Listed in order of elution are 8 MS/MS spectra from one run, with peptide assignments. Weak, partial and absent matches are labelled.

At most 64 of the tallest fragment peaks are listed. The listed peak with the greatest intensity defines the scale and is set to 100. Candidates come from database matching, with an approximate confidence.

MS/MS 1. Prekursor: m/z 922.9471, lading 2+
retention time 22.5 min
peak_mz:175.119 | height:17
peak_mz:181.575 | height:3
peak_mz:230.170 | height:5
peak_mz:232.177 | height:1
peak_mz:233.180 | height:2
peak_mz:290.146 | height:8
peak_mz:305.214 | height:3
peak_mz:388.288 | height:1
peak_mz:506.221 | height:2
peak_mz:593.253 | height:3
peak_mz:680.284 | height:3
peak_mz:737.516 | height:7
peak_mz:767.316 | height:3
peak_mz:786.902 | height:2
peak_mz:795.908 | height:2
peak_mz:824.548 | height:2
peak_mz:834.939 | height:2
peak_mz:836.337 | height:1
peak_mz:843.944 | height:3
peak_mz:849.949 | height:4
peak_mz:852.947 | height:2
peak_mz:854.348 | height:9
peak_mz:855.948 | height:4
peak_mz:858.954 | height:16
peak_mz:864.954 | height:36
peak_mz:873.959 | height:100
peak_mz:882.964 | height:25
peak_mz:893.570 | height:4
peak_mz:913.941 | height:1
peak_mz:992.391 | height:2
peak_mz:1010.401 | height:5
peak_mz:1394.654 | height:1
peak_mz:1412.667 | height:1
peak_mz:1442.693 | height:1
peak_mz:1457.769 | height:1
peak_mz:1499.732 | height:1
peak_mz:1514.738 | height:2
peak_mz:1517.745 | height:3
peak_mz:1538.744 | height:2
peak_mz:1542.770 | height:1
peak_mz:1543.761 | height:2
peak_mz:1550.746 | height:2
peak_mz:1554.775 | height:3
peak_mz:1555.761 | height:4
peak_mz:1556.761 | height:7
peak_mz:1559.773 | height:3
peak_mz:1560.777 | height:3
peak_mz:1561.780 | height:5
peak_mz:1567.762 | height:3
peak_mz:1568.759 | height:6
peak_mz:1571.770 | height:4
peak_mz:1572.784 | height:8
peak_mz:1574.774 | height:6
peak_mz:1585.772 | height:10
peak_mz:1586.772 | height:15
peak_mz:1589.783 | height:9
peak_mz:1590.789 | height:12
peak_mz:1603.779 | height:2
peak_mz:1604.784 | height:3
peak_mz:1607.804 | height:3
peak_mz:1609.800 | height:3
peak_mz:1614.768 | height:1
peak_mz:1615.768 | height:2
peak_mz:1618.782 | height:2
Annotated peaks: 175.12 y(1)+ | 290.15 y(2)+ | 506.22 y(4)+ | 593.25 y(5)+ | 680.28 y(6)+ | 767.32 y(7)+ | 854.35 y(8)+ | 737.52 b(1)+ | 824.55 b(2)+ | 1555.76 b(9)+ | 836.34 y(8)-H2O+ | 1010.40 y(10)-H3PO4+ | 893.57 b(3)-H3PO4+ | 1457.77 b(9)-H3PO4+ | 786.90 b(10)-H3PO4++ | 873.96 precursor-H3PO4++ | 913.94 precursor-H2O++ | 305.21 whole tag | 1556.76 b(9)+ isotope
Candidate: (tmtpro)-K(tmtpro)SS(ph)SSSSSEDR - 0.95
Molecular formula: C58[13C]14H124N17[15N]4O32P
Explained intensity: 45%
Protein match: Serine/threonine-protein kinase B-raf (Braf, P28028)
Residues: 410-420
Species: Mus musculus
Residues whose order the peaks leave open: S8-E9

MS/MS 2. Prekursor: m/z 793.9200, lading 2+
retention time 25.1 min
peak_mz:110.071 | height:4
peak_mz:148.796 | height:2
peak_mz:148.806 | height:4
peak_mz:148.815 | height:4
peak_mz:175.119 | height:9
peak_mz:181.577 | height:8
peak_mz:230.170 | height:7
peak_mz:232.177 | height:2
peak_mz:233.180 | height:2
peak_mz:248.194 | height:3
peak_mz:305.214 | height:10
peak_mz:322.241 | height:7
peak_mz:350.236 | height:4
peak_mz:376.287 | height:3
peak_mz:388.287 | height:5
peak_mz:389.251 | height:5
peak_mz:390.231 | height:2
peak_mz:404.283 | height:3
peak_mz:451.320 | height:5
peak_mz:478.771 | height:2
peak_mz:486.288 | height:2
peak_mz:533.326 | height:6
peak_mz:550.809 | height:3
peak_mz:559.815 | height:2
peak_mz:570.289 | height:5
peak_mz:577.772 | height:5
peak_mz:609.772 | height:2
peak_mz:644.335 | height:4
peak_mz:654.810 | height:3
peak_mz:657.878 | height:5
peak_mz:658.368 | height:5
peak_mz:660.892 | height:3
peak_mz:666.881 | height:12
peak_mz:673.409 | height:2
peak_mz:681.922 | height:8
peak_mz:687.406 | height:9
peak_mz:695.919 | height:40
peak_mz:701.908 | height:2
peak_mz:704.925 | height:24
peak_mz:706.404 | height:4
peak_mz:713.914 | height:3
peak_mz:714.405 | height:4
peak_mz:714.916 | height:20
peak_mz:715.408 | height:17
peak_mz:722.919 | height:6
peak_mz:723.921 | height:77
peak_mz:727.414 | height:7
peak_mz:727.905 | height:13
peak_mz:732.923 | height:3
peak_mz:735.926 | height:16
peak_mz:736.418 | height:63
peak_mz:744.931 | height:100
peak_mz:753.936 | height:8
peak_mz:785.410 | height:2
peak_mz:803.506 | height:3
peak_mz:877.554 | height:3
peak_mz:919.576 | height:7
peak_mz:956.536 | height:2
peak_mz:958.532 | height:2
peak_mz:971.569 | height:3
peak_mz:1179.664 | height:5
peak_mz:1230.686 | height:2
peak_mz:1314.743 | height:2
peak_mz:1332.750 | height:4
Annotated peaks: 175.12 y(1)+ | 389.25 y(3)+ | 404.28 b(1)+ | 533.33 b(2)+ | 644.34 y(6)-H3PO4+ | 956.54 y(8)-H3PO4+ | 478.77 y(8)-H3PO4++ | 971.57 b(6)-H3PO4+ | 486.29 b(6)-H3PO4++ | 550.81 b(7)-H3PO4++ | 1314.74 b(9)-H3PO4+ | 657.88 b(9)-H3PO4++ | 376.29 a(1)+ | 744.93 precursor-H3PO4++ | 785.41 precursor-NH3++ | 305.21 whole tag
Candidate: (tmtpro)-VERRGS(ph)ELTR - 0.99
Molecular formula: C56[13C]7H113N20[15N]2O23P
Explained intensity: 26%
Protein match: DENN domain-containing protein 2A (Dennd2a, Q8C4S8)
Residues: 90-99
Species: Mus musculus
Residues whose order the peaks leave open: R3-E7, L8-T9

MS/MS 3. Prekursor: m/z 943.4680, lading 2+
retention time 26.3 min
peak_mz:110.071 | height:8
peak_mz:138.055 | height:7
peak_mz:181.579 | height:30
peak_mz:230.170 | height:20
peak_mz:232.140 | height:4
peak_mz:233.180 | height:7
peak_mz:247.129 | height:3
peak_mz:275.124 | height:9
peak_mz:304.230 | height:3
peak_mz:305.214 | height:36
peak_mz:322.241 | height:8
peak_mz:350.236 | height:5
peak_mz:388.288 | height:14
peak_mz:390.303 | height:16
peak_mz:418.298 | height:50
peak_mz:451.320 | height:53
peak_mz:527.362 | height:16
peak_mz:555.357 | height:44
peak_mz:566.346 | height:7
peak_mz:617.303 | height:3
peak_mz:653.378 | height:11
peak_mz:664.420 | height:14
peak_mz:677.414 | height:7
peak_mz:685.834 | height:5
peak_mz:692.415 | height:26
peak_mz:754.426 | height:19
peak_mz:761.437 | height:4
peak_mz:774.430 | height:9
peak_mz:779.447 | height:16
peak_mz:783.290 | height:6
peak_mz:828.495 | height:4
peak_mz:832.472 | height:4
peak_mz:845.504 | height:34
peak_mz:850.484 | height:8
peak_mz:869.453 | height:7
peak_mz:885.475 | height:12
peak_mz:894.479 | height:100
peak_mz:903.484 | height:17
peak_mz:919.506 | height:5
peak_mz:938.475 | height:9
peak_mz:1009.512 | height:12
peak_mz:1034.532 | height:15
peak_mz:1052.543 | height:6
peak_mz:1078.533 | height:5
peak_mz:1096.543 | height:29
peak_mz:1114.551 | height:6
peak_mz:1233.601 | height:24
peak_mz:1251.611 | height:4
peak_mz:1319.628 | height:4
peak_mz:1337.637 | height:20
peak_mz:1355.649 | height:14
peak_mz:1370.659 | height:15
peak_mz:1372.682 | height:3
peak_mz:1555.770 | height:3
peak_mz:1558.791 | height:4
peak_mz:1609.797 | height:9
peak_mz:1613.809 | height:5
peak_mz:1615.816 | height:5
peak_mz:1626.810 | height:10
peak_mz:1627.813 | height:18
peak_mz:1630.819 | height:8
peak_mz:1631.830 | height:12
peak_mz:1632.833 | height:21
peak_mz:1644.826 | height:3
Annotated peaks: 451.32 y(1)+ | 566.35 y(2)+ | 653.38 y(3)+ | 754.43 y(4)+ | 869.45 y(5)+ | 418.30 b(1)+ | 555.36 b(2)+ | 692.42 b(3)+ | 779.45 b(4)+ | 850.48 b(5)+ | 938.48 y(6)-H3PO4+ | 1009.51 y(7)-H3PO4+ | 1096.54 y(8)-H3PO4+ | 1233.60 y(9)-H3PO4+ | 617.30 y(9)-H3PO4++ | 1370.66 y(10)-H3PO4+ | 685.83 y(10)-H3PO4++ | 761.44 b(4)-H2O+ | 832.47 b(5)-H2O+ | 919.51 b(6)-H3PO4+ | 1034.53 b(7)-H3PO4+ | 1337.64 b(10)-H3PO4+ | 390.30 a(1)+ | 527.36 a(2)+ | 664.42 a(3)+ | 894.48 precursor-H3PO4++ | 247.13 int. HH-CO | 275.12 int. HH | 110.07 imm(H) | 305.21 whole tag
Candidate: (tmtpro)-LHHSAS(ph)DTSDK(tmtpro) - 0.99
Molecular formula: C64[13C]14H127N18[15N]4O29P
Explained intensity: 65%
Protein match: Rho GTPase-activating protein 15 (Arhgap15, Q811M1)
Residues: 244-254
Species: Mus musculus
Residues whose order the peaks leave open: none

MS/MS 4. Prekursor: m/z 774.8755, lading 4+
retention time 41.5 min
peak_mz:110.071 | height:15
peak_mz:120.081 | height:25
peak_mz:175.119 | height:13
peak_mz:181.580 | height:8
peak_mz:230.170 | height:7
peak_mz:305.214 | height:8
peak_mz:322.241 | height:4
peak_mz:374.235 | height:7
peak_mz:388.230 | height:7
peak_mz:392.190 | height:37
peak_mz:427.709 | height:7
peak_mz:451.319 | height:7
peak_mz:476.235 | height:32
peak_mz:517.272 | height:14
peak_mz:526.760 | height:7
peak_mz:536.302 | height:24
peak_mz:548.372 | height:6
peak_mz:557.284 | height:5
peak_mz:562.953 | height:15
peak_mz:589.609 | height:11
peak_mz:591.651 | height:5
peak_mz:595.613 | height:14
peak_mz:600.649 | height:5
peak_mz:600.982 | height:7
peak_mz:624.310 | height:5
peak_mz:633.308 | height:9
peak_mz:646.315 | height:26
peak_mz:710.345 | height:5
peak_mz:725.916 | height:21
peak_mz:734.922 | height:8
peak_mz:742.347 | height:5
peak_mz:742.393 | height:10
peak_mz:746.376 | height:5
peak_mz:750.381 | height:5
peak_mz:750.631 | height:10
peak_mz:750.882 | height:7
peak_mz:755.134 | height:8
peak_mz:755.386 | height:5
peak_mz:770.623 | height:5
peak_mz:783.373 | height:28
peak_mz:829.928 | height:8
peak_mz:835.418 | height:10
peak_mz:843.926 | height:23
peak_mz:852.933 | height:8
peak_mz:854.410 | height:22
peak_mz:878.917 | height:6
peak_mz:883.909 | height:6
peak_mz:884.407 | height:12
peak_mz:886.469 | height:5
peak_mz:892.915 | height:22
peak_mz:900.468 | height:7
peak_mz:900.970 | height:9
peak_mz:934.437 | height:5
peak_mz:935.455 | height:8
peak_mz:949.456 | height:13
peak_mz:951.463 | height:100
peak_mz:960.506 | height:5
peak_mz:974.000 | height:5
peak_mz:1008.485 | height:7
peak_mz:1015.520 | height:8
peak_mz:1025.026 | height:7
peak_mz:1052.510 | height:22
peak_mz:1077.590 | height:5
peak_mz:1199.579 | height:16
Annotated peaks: 175.12 y(1)+ | 388.23 y(3)+ | 517.27 y(4)+ | 646.32 y(5)+ | 783.37 y(6)+ | 392.19 y(6)++ | 854.41 y(7)+ | 427.71 y(7)++ | 951.46 y(8)+ | 476.24 y(8)++ | 1052.51 y(9)+ | 526.76 y(9)++ | 1199.58 y(10)+ | 892.92 b(13)++ | 595.61 b(13)+++ | 949.46 b(14)++ | 633.31 b(14)+++ | 934.44 y(8)-NH3+ | 536.30 b(7)-H3PO4++ | 843.93 b(13)-H3PO4++ | 883.91 b(13)-H2O++ | 884.41 b(13)-NH3++ | 900.47 b(14)-H3PO4++ | 974.00 b(15)-H3PO4++ | 750.38 precursor-H3PO4++++ | 770.62 precursor-NH3++++ | 110.07 imm(H) | 120.08 imm(F) | 305.21 whole tag | 750.63 precursor-H3PO4++++ isotope | 750.88 precursor-H3PO4++++ 2nd isotope | 900.97 b(14)-H3PO4++ isotope
Candidate: (tmtpro)-RNSSPRS(ph)PTNSSEIFTPAHEENVR - 0.45 or (tmtpro)-RNSS(ph)PRSPTNSSEIFTPAHEENVR - 0.30 or (tmtpro)-RNS(ph)SPRSPTNSSEIFTPAHEENVR - 0.10
Too few site-determining ions to place the modification firmly.
Protein match: Mapk-regulated corepressor-interacting protein 1 (Mcrip1, Q3UGS4)
Residues: 15-38
Species: Mus musculus

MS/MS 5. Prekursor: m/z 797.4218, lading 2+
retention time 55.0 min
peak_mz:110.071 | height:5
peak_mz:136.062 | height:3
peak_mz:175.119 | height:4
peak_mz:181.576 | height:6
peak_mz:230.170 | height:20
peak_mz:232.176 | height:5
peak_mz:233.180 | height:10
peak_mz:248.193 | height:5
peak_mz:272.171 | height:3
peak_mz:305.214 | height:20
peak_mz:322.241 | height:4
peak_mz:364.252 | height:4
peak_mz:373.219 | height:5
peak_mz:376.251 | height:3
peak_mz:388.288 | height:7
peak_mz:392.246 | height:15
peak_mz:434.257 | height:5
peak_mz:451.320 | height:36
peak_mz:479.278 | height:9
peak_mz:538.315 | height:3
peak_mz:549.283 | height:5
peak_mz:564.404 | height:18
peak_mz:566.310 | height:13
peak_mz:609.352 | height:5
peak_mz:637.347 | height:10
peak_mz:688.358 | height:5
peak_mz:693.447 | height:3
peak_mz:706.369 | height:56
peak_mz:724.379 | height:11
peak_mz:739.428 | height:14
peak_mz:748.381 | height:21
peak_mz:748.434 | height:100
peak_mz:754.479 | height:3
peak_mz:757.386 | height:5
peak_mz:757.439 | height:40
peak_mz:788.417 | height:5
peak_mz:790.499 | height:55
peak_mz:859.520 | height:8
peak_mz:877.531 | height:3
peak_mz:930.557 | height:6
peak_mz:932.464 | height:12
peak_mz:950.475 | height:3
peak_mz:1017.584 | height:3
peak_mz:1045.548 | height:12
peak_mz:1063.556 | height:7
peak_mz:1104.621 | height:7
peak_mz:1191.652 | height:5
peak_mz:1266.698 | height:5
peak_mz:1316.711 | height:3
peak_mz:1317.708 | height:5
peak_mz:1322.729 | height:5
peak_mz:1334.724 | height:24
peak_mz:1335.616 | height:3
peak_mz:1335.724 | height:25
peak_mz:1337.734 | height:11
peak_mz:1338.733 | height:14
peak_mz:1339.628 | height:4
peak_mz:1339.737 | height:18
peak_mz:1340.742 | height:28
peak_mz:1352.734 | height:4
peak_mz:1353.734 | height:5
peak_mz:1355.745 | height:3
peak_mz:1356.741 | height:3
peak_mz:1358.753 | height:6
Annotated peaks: 451.32 y(1)+ | 564.40 y(2)+ | 693.45 y(3)+ | 790.50 y(4)+ | 392.25 b(1)+ | 479.28 b(2)+ | 566.31 b(3)+ | 637.35 b(4)+ | 859.52 y(5)-H3PO4+ | 930.56 y(6)-H3PO4+ | 1017.58 y(7)-H3PO4+ | 549.28 y(7)-H2O++ | 1104.62 y(8)-H3PO4+ | 706.37 b(5)-H3PO4+ | 932.46 b(7)-H3PO4+ | 1045.55 b(8)-H3PO4+ | 364.25 a(1)+ | 538.32 a(3)+ | 609.35 a(4)+ | 748.43 precursor-H3PO4++ | 788.42 precursor-H2O++ | 305.21 whole tag
Candidate: (tmtpro)-SSSAS(ph)PELK(tmtpro) - 0.99
Molecular formula: C53[13C]14H115N12[15N]4O25P
Explained intensity: 52%
Protein match: Serine/arginine repetitive matrix protein 2 (Srrm2, Q8BTI8)
Residues: 1376-1384
Species: Mus musculus
Residues whose order the peaks leave open: none

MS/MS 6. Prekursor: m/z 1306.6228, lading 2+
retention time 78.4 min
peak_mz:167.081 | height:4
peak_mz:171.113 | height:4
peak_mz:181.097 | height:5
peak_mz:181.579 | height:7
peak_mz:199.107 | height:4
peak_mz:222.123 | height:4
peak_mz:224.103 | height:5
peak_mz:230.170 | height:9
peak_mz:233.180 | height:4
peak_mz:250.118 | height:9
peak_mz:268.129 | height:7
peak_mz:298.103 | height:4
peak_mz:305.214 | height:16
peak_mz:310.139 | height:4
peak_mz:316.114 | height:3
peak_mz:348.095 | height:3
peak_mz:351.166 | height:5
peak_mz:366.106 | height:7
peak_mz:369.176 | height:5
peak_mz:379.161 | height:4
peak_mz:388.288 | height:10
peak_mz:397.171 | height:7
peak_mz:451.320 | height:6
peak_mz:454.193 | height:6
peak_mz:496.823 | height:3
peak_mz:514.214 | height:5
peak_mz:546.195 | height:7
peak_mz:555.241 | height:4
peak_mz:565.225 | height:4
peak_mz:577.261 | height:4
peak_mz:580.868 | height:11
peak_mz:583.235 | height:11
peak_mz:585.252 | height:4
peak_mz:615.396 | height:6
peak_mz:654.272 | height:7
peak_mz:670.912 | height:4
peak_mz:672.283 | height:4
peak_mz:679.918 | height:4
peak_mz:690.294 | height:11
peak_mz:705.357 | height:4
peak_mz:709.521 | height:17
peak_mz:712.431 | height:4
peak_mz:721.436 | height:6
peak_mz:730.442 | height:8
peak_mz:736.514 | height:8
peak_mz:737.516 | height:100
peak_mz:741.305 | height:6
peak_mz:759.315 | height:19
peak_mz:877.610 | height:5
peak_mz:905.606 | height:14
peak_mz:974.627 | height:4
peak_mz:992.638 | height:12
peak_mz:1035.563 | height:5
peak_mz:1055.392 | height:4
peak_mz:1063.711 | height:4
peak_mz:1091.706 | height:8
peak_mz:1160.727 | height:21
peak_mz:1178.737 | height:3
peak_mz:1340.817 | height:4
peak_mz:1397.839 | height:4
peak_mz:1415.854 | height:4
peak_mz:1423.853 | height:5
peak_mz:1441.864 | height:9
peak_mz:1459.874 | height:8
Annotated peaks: 690.29 y(7)+ | 1055.39 y(10)+ | 737.52 b(1)+ | 905.61 b(3)+ | 992.64 b(4)+ | 1091.71 b(5)+ | 672.28 y(7)-H2O+ | 759.32 y(8)-H3PO4+ | 974.63 b(4)-H2O+ | 1160.73 b(6)-H3PO4+ | 1459.87 b(9)-H3PO4+ | 730.44 b(9)-H3PO4++ | 709.52 a(1)+ | 877.61 a(3)+ | 1063.71 a(5)+ | 171.11 int. PT-CO | 181.10 int. PT-H2O | 199.11 int. PT | 298.10 int. EGE-H2O | 316.11 int. EGE | 348.10 int. S(ph)PT-H2O | 366.11 int. S(ph)PT | 514.21 int. PTEGE | 585.25 int. PTEGEA | 305.21 whole tag
Candidate: (tmtpro)-K(tmtpro)PASVS(ph)PTTPTS(ph)PTEGEAS - 0.75

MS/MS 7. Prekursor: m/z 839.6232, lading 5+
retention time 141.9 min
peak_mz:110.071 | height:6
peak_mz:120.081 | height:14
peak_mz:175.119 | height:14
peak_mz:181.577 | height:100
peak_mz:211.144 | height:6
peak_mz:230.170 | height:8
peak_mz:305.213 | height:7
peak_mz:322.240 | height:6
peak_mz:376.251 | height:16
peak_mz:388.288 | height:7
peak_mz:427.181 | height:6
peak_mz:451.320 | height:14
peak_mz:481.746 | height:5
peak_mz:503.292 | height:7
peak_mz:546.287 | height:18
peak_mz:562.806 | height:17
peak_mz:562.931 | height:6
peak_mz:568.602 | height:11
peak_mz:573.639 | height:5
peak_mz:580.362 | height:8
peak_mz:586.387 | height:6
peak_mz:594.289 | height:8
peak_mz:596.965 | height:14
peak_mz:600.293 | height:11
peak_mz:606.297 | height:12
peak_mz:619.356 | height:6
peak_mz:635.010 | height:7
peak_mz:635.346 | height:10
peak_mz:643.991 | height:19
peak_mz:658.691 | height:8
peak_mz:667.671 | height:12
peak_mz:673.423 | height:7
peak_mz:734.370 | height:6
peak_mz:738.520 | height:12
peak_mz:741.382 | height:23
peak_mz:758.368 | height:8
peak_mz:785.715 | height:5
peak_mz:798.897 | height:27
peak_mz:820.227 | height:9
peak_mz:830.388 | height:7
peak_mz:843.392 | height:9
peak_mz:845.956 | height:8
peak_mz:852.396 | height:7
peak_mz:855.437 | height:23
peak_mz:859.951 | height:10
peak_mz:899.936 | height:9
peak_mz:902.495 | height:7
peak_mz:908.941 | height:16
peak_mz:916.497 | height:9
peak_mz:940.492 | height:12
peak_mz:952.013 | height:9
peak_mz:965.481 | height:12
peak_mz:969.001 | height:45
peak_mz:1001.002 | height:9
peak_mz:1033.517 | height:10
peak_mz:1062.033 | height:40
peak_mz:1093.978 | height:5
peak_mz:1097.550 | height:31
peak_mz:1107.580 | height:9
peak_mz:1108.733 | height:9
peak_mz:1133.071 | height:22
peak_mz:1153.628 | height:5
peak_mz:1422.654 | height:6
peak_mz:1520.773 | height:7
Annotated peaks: 175.12 y(1)+ | 546.29 y(4)+ | 758.37 y(6)+ | 562.81 y(9)++ | 741.38 y(12)++ | 798.90 y(13)++ | 855.44 y(14)++ | 940.49 y(16)++ | 969.00 y(17)++ | 1033.52 y(18)++ | 1062.03 y(19)++ | 1097.55 y(20)++ | 1133.07 y(21)++ | 852.40 b(12)++ | 568.60 b(12)+++ | 908.94 b(13)++ | 606.30 b(13)+++ | 965.48 b(14)++ | 643.99 b(14)+++ | 1001.00 b(15)++ | 667.67 b(15)+++ | 1107.58 y(9)-NH3+ | 481.75 b(6)-H3PO4++ | 843.39 b(12)-H2O++ | 859.95 b(13)-H3PO4++ | 899.94 b(13)-H2O++ | 916.50 b(14)-H3PO4++ | 952.01 b(15)-H3PO4++ | 211.14 int. PL | 305.21 whole tag
Candidate: (tmtpro)-RTS(ph)SEDLRDATSLLAAGEGGLLDEVEPLRPDELER - 0.35 or (tmtpro)-RTSS(ph)EDLRDATSLLAAGEGGLLDEVEPLRPDELER - 0.35 or (tmtpro)-RT(ph)SSEDLRDATSLLAAGEGGLLDEVEPLRPDELER - 0.20
Too few site-determining ions to place the modification firmly.
Protein match: SLAIN motif-containing protein 2 (Slain2, Q8CI08)
Residues: 85-119
Species: Mus musculus

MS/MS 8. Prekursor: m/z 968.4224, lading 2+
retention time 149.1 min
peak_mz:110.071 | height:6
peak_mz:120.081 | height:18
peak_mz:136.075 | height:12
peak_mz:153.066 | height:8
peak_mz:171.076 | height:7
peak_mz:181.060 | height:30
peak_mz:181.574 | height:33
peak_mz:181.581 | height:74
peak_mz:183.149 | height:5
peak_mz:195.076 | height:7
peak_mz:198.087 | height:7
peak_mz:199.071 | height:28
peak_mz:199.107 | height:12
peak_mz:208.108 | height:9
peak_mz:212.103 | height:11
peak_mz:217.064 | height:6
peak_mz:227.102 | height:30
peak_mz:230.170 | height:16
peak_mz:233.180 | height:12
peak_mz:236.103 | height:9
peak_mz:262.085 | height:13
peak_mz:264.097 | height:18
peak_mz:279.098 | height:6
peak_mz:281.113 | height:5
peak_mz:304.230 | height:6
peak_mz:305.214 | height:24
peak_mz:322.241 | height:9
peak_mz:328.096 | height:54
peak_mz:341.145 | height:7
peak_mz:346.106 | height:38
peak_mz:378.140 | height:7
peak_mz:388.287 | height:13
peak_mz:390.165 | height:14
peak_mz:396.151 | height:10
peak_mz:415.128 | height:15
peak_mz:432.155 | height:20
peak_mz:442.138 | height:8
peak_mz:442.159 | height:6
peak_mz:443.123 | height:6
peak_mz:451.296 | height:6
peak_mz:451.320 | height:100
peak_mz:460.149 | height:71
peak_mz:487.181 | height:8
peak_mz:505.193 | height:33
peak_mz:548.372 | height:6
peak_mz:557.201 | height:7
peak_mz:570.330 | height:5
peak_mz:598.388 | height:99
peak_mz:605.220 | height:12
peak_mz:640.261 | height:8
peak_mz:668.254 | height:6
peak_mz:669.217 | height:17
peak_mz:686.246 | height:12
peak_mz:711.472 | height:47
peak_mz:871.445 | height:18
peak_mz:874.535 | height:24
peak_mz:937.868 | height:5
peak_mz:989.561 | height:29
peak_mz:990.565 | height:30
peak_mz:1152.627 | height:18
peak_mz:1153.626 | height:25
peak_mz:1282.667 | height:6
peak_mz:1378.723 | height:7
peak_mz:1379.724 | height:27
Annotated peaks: 451.32 y(1)+ | 598.39 y(2)+ | 711.47 y(3)+ | 874.54 y(4)+ | 989.56 y(5)+ | 1152.63 y(6)+ | 1378.72 y(8)+ | 199.07 b(2)-H3PO4+ | 346.11 b(3)-H3PO4+ | 460.15 b(4)-H3PO4+ | 557.20 b(5)-H3PO4+ | 686.25 b(6)-H3PO4+ | 199.11 int. PE-CO | 212.10 int. NP | 227.10 int. PE | 262.09 int. M(ox)N | 279.10 int. YD | 341.15 int. NPE | 390.17 int. PEY | 442.16 int. YDY | 505.19 int. PEYD | 668.25 int. PEYDY | 120.08 imm(F) | 136.08 imm(Y) | 305.21 whole tag | 990.57 y(5)+ isotope | 1153.63 y(6)+ isotope
Candidate: (ac)-SS(ph)M(ox)NPEYDYLFK(tmtpro) - 0.60 or (ac)-S(ph)SM(ox)NPEYDYLFK(tmtpro) - 0.40
Too few site-determining ions to place the modification firmly.
Protein match: Ras-related protein Rab-1A (Rab1a, P62821)
Residues: 2-13
Species: Mus musculus

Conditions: Sample species: Mus musculus. Cells lysed in urea buffer, reduced, alkylated, digested with LysC and trypsin, TMTpro 16-plex labelled and pooled. Phosphopeptides enriched by sequential metal oxide affinity chromatography (SMOAC), basic reversed-phase fractionated, analysed on an Orbitrap Eclipse with HCD MS2 or SPS MS3. Sample conditions: material: bone marrow-derived macrophages. Proteins were cut into peptides with trypsin. MS2 spectra: HCD, acquired on Orbitrap Eclipse.